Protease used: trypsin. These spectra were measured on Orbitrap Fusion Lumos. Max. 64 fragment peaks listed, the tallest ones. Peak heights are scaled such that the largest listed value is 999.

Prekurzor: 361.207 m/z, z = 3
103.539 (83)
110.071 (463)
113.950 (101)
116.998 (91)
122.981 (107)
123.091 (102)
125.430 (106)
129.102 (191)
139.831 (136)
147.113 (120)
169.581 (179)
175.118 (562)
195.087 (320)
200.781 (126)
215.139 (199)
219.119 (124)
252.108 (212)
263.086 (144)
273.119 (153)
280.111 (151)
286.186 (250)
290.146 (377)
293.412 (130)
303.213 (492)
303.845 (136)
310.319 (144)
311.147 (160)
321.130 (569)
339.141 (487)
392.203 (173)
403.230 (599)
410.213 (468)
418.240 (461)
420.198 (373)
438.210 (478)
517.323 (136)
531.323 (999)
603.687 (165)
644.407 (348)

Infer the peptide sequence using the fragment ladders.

Since the precursor at m/z 361.207 has charge 3+, its neutral mass is 1080.599 Da.

Series: y; read from: C-terminus; start: water plus a proton (19.018):
y1 147.113: +128.095 = K
y2 303.213: +156.100 = R
y3 418.240: +115.027 = D
y4 531.323: +113.083 = L/I
y5 644.407: +113.084 = L/I
Final y -> MH+: 437.20 = an unresolved gap

Here is the b series, read from the N-terminus and starting from a proton (1.007):
b2 195.087: +194.080 = tentatively G + H, order unknown
b3 252.108: +57.021 = G
b4 339.141: +87.033 = S
b5 438.210: +99.069 = V

What the steps support is [194.080 Da]GSVLLDRK; they leave the rest open. L is written for L/I.

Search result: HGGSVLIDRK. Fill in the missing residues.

194.080: HG, 194.080 by calculation
Calculated mass 1080.604 Da; observed 1080.599 Da.

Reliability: 0.99
Matched peaks: y1 = 147.113, y2 = 303.213, y3 = 418.240, y4 = 531.323, y5 = 644.407, b2 = 195.087, b3 = 252.108, b4 = 339.141, b5 = 438.210, y1-H2O = 129.102, y2-NH3 = 286.186, b4-H2O = 321.130, b5-H2O = 420.198, a4 = 311.147, a5 = 410.213, Imm-H = 110.071